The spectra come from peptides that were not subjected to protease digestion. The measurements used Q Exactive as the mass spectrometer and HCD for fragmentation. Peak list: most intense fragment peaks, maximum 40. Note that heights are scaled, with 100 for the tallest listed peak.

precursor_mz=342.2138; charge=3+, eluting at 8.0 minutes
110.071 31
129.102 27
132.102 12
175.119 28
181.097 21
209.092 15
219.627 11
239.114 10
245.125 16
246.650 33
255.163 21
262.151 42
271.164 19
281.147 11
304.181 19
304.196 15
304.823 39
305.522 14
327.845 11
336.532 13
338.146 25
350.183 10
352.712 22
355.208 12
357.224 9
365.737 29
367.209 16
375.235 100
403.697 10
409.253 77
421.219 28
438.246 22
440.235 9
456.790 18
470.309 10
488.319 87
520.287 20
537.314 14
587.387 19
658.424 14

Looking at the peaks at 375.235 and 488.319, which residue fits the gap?
Observed 113.084, residue mass 113.084, matched to leucine or isoleucine (L/I).

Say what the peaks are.
175.119 y1; 262.151 y2; 375.235 y3; 488.319 y4; 587.387 y5; 658.424 y6; 367.209 b3; 438.246 b4; 219.627 b4^2; 537.314 b5; 245.125 y2-NH3; 357.224 y3-H2O; 470.309 y4-H2O; 350.183 b3-NH3; 421.219 b4-NH3; 520.287 b5-NH3; 239.114 internal TH; 110.071 imm. H

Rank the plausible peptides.
KTHAVILSR, 99%

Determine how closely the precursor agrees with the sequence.
Compared with the calculated m/z (342.2136), the error amounts to +0.6 ppm.

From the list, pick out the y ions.
y1, y2, y3, y4, y5 and y6.